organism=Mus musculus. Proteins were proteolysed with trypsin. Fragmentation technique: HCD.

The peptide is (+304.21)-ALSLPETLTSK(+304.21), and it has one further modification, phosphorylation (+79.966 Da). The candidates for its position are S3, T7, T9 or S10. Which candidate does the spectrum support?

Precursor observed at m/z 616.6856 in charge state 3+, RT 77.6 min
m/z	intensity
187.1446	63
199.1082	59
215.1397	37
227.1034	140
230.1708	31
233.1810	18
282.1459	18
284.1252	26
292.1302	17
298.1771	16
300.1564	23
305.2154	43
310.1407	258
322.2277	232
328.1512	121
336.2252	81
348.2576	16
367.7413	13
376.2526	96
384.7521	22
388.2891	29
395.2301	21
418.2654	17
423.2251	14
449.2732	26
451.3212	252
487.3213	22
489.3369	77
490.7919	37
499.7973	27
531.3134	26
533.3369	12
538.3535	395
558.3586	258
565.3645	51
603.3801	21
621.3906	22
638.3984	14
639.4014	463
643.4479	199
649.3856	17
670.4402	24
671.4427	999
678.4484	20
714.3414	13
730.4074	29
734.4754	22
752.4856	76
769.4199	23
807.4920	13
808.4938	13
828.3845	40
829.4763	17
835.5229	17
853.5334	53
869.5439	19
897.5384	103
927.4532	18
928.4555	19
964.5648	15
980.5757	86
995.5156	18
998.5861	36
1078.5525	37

(+304.21)-ALS(+79.97)LPETLTSK(+304.21), modified at S3. Take b4 at 769.4199, y5 at 853.5334 and b6 at 995.5156: this evidence fits S3 and not T7. There is a fit between y3 at 639.4014, y4 at 752.4856 and y5 at 853.5334 and S3, and none between y3 at 639.4014, y4 at 752.4856 and y5 at 853.5334 and T9. With the modification on S3 there is a fit to y2 at 538.3535, y3 at 639.4014 and y4 at 752.4856; with it on S10 there is not.

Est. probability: 0.99
Annotated peaks: {"671.4427": "b4-98", "639.4014": "y3", "538.3535": "y2", "558.3586": "b3-98", "310.1407": "int. PET-18", "451.3212": "y1", "227.1034": "int. PE", "328.1512": "int. PET", "897.5384": "b6-98", "376.2526": "b1", "489.3369": "b2", "752.4856": "y4", "187.1446": "int. TL-28", "199.1082": "int. PE-28", "853.5334": "y5", "305.2154": "whole tag", "215.1397": "int. TL", "1078.5525": "b7-18", "998.5861": "b7-98", "531.3134": "y7-18^2+", "769.4199": "b4", "734.4754": "y4-18", "621.3906": "y3-18", "995.5156": "b6", "835.5229": "y5-18", "418.2654": "y5-18^2+", "348.2576": "a1", "964.5648": "y6-18", "367.7413": "y4-18^2+"}